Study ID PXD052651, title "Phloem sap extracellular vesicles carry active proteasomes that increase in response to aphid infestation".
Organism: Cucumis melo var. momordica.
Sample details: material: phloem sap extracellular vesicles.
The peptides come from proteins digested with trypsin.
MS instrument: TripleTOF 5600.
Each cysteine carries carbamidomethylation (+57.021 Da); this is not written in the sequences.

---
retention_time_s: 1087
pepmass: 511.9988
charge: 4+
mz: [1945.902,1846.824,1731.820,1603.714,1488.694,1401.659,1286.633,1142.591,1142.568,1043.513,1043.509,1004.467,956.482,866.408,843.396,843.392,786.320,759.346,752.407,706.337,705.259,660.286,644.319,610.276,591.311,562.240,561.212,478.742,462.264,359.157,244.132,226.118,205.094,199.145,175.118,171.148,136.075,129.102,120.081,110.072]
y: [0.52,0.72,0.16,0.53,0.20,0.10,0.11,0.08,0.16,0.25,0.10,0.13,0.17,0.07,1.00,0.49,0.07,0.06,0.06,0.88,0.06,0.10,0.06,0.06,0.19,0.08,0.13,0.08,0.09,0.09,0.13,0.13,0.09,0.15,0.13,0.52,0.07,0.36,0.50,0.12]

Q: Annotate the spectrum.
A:
175.12	y1 +R
462.26	y4 +TSV
591.31	y5 +E
706.34	y6 +D
843.40	y7 +H
956.48	y8 +I
478.74	y8++
1043.51	y9 +S
1142.59	y10 +V
1286.63	y12 +GS
1401.66	y13 +D
1488.69	y14 +S
1603.71	y15 +D
1731.82	y16 +K
866.41	y16++
1846.82	y17 +D
1945.90	y18 +V
199.15	b2 +VV
644.32	b6
759.35	b7 +D
171.15	a2
359.16	int. DKD
110.07	imm(H)

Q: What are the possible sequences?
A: VVDKDSDGSVSIHDETSVR 99%

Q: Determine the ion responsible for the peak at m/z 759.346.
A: m/z 759.346 = b7; the first 7 residues (VVDKDSD), charge 1+.

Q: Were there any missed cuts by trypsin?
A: missed=1; after K4.

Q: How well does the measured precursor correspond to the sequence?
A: Error -2.3 ppm vs. calculated m/z 512.0000.

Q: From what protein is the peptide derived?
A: protein-L-isoaspartate(D-aspartate) O-methyltransferase (E5676_scaffold350G00920, A0A5D3BFB7), residues 340 to 358; it is shared, with other genes numbering 1.